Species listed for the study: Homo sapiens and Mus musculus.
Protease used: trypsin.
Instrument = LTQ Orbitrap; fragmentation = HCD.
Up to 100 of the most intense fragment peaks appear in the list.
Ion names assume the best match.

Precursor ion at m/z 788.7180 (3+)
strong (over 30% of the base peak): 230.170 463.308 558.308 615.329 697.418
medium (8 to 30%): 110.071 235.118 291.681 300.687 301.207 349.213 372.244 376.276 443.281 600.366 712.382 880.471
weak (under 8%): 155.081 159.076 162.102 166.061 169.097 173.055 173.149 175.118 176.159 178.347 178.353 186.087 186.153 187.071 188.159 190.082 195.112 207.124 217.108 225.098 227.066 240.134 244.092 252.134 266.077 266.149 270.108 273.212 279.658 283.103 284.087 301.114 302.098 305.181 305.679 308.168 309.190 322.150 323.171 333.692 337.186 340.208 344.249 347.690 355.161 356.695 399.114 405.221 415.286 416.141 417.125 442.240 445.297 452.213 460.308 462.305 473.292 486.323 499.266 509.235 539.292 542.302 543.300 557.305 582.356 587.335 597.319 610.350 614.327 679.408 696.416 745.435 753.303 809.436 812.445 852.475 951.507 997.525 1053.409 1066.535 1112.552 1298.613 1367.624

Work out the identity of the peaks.
imm H = 110.07; int(GP) = 155.08; int(AD-CO) = 159.08; int(PA) = 169.10; int(DG) = 173.06; int(GQ) = 186.09; int(AD) = 187.07; int(PP) = 195.11; int(PH-CO) = 207.12; int(HS) = 225.10; intact tag = 230.17; int(PH) = 235.12; int(PAA) = 240.13; int(QD) = 244.09; int(GPP) = 252.13; int(PPA) = 266.15; int(DGP) = 270.11; a1 = 273.21; int(DGE-H2O) = 284.09; y3-H2O++ = 291.68; y3++ = 300.69; int(DGQ) = 301.11; b1 = 301.21; int(DGE) = 302.10; int(PHS) = 322.15; int(GPPA) = 323.17; int(PPAA) = 337.19; y4-H2O++ = 340.21; a2 = 344.25; y4++ = 349.21; int(PAAD) = 355.16; b2 = 372.24; y1 = 376.28; a3 = 415.29; int(DGQD) = 416.14; int(DGED) = 417.13; b3 = 443.28; y2-H2O = 445.30; int(PPAAD) = 452.21; y2 = 463.31; y7++ = 499.27; int(PPAADG) = 509.24; b4 = 558.31; y3-H2O = 582.36; a5 = 587.34; b5-H2O = 597.32; y3 = 600.37; b5 = 615.33; y4-H2O = 679.41; y4 = 697.42; b6 = 712.38; b7 = 809.44; y5 = 812.45; a8 = 852.48; b8 = 880.47; b9 = 951.51; y7 = 997.53; b10 = 1066.54; y8 = 1112.55; y10 = 1298.61; b13 = 1367.62

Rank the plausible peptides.
[TMT6plex]-AAADGPPAADGEDGQDPHSK[TMT6plex]
Assignment confidence: 99%